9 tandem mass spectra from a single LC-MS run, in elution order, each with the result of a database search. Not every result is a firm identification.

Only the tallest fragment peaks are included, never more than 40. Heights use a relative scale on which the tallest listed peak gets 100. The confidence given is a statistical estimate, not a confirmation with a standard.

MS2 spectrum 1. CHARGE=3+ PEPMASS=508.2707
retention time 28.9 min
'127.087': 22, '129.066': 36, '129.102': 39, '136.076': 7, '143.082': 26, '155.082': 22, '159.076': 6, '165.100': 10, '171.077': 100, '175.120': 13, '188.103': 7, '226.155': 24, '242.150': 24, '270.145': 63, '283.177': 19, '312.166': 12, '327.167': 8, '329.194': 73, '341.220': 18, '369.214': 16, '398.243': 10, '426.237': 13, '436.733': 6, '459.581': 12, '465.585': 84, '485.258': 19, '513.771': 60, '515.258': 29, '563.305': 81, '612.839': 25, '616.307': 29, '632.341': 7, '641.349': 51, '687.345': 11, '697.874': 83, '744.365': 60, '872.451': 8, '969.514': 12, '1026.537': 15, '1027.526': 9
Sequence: GGP(ox)GIVGPKGATGEPGR
Confidence: 70%
Peaks accounted for: 165.10 (y3(2+)), 175.12 (y1), 283.18 (internal GPK), 312.17 (y3-NH3), 329.19 (y3), 436.73 (y9(2+)), 485.26 (y10(2+)), 513.77 (y11(2+)), 515.26 (y5), 563.31 (y12(2+)), 616.31 (y6), 687.35 (y7), 744.37 (y8), 872.45 (y9), 969.51 (y10), 1026.54 (y11)

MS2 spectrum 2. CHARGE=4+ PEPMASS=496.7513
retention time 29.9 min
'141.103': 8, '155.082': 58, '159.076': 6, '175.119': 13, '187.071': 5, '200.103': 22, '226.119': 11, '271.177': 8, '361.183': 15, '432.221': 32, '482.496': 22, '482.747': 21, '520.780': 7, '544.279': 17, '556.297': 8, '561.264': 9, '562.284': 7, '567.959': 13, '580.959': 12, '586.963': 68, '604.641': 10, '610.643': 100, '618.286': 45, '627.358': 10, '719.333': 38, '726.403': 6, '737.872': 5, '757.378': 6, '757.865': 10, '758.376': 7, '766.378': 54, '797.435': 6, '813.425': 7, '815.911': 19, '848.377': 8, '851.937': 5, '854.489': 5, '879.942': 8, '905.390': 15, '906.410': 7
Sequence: GPAGAPGLRGDKGETGEAGER with an M+2 precursor
Confidence: 99%
Bond coverage: 12 of 20
Peaks accounted for: 155.08 (b2), 159.08 (internal TG), 175.12 (y1), 187.07 (internal GE), 200.10 (internal AGA), 226.12 (b3), 361.18 (y3), 432.22 (y4), 561.26 (y5), 618.29 (y6), 719.33 (y7), 737.87 (y14(2+)), 757.38 (y15-H2O(2+)), 757.87 (y15-NH3(2+)), 766.38 (y15(2+)), 848.38 (y8), 905.39 (y9)

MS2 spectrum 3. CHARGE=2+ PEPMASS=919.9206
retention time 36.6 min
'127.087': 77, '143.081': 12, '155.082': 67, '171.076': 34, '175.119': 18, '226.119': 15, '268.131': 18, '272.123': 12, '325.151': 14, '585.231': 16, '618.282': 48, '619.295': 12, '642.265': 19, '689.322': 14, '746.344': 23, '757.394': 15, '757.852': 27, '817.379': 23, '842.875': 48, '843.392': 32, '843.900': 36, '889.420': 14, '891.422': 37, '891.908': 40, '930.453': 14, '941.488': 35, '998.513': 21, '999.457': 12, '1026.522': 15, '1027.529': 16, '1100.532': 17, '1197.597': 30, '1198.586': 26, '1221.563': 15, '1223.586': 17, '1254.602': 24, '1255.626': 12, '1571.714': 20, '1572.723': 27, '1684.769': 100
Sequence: GPP(ox)GP(ox)M(ox)GPP(ox)GLAGAP(ox)GESGR
Confidence: 75%
Peaks accounted for: 127.09 (a2), 143.08 (internal P(ox)G-CO), 155.08 (b2), 171.08 (internal P(ox)G), 175.12 (y1), 268.13 (b3), 325.15 (b4), 585.23 (b6), 618.28 (y6), 619.30 (y14-NH3(2+)), 642.27 (b7), 689.32 (y7), 746.34 (y8), 757.85 (y16(2+)), 817.38 (y9), 842.88 (y18(2+)), 891.42 (y19(2+)), 930.45 (y10), 1100.53 (y12), 1197.60 (y13), 1221.56 (b14), 1254.60 (y14), 1571.71 (y17), 1572.72 (y17+i), 1684.77 (y18)

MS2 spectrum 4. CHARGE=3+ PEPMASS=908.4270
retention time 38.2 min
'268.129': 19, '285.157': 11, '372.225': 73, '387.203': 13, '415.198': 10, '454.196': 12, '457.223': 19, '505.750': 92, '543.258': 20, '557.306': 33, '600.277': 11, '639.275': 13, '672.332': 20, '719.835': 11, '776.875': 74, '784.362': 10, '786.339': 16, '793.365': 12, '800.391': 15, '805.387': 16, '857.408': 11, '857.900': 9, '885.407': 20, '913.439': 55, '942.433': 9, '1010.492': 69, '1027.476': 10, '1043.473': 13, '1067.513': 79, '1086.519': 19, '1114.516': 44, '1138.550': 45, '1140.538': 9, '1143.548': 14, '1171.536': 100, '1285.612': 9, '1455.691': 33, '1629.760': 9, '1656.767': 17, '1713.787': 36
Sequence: VSAGERGEP(ox)GAP(ox)GP(ox)AGFAGPP(ox)GADGQPGAK
Confidence: 25%
Peaks accounted for: 268.13 (internal GPP(ox)), 372.23 (y4), 454.20 (internal PP(ox)GAD), 457.22 (y10(2+)), 505.75 (y11(2+)), 557.31 (y6), 672.33 (y7), 719.84 (b16(2+)), 784.36 (b17-H2O(2+)), 793.37 (b17(2+)), 800.39 (y9), 913.44 (y10), 1010.49 (y11), 1027.48 (b11), 1067.51 (y12), 1138.55 (y13), 1140.54 (b12), 1285.61 (y14), 1656.77 (b18), 1713.79 (b19)

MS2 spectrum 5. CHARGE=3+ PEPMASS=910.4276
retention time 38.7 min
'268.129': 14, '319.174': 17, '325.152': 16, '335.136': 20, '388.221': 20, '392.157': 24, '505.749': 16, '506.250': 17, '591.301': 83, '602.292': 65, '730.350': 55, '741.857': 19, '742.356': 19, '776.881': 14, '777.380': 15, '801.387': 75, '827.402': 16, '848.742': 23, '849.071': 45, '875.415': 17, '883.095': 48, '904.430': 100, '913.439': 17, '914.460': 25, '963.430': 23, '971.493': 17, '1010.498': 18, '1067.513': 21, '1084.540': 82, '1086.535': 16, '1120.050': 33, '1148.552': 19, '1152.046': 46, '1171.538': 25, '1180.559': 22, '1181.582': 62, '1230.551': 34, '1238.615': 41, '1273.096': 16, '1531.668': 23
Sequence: QGPGGPSGERGPP(ox)GP(ox)MGPP(ox)GLAGAPGESGR
Confidence: 20%
Other possibilities: QGPGGPSGERGPP(ox)GPM(ox)GPP(ox)GLAGAPGESGR (prob. 15%)
Peaks accounted for, taking the likeliest candidate: 268.13 (internal GPP(ox)), 319.17 (y3), 325.15 (internal GPP(ox)G), 591.30 (y13(2+)), 602.29 (y6), 730.35 (y8), 741.86 (y16(2+)), 742.36 (y16(2+)+i), 801.39 (y9), 848.74 (y28(3+)), 849.07 (y28(3+)+i), 875.42 (y19(2+)), 904.43 (parent-H2O(3+)), 963.43 (b11-NH3), 971.49 (y11), 1067.51 (y12-NH3), 1084.54 (y12), 1181.58 (y13), 1230.55 (b14-NH3), 1238.62 (y14), 1531.67 (b17-NH3)

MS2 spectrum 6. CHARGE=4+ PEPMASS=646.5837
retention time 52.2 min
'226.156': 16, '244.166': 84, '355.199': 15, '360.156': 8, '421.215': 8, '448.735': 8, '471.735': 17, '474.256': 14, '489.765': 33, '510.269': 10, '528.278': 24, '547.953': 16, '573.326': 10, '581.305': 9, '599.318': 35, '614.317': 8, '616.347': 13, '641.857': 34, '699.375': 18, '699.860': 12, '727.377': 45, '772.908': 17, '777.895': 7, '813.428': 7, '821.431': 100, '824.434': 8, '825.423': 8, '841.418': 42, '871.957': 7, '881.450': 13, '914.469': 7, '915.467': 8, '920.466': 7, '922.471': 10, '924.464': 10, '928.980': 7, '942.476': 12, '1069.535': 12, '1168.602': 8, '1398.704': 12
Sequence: ERLEAQN(deam)KPFDAKTAYFVTEPK
Confidence: 45%
Other possibilities: ERLEAQNKPFDAKTAYFVTEPK with an M+1 precursor (prob. 40%)
Peaks accounted for, taking the likeliest candidate: 226.16 (y2-H2O), 244.17 (y2), 355.20 (y3-H2O), 360.16 (internal PFD), 474.26 (y4), 510.27 (b13(3+)), 528.28 (b4), 573.33 (y5), 581.31 (y15(3+)), 599.32 (b5), 727.38 (b6), 920.47 (y16-NH3(2+)), 928.98 (y16(2+))

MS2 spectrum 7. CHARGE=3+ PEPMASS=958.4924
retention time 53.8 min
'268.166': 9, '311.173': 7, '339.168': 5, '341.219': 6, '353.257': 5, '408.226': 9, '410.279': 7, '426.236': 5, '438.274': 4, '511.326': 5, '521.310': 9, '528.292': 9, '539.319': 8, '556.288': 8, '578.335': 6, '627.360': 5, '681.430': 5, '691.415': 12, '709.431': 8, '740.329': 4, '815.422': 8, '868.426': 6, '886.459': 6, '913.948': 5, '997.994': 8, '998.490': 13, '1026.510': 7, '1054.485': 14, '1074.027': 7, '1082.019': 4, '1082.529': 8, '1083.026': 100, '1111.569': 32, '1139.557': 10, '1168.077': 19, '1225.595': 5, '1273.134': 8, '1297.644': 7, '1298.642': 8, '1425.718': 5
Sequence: GLPGSAGAAGPPGAKGEPGSLGM(ox)MGLRGPPGR
Confidence: 45%
Other possibilities: KEGAAMMGVGLRAAAAASLAEDYVTPPPK with an M+1 precursor (prob. 10%)
Peaks accounted for, taking the likeliest candidate: 268.17 (b3), 1273.13 (b29(2+))

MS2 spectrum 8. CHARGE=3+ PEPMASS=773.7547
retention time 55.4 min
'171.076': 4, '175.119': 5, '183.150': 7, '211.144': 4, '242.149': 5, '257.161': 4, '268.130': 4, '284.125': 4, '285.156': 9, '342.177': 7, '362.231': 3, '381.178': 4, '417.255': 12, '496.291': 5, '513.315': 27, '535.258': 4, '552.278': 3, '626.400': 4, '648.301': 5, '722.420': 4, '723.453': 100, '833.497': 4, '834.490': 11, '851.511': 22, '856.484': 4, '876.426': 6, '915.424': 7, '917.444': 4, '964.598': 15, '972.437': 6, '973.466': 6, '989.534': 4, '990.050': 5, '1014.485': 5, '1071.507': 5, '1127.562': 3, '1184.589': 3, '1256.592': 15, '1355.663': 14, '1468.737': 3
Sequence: GVQGPP(ox)GPP(ox)GPPGEVIQPLPIQR
Confidence: 65%
Peaks accounted for: 171.08 (internal P(ox)G), 175.12 (y1), 183.15 (internal PL-CO), 211.14 (internal PL), 242.15 (internal IQ), 257.16 (y4(2+)), 268.13 (b3-NH3), 284.13 (internal PGE), 285.16 (b3), 342.18 (b4), 362.23 (y6(2+)), 381.18 (internal P(ox)GPP(ox)), 496.29 (y4-NH3), 513.32 (y4), 535.26 (b6-NH3), 552.28 (b6), 626.40 (y5), 722.42 (y13(2+)), 723.45 (y6), 834.49 (y7-NH3), 851.51 (y7), 876.43 (b10), 964.60 (y8), 989.53 (y19(2+)), 1256.59 (b14), 1355.66 (b15), 1468.74 (b16)

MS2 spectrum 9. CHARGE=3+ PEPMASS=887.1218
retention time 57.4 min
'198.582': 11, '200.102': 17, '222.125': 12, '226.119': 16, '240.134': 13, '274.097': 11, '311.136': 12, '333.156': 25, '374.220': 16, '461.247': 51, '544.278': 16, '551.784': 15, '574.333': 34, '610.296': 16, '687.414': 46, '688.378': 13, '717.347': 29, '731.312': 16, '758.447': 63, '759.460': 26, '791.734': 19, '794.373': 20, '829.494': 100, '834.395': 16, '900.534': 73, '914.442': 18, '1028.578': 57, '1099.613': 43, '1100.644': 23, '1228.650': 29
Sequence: no peptide assigned

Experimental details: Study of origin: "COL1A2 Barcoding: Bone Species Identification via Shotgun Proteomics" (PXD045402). Conditions of this sample: material: bone; organism: Xiphias gladius (swordfish); extract: EDTA-decalcified, heat-gelatinized collagen, trypsin digest. Digestion enzyme: trypsin. Instrument = Q Exactive; fragmentation = HCD.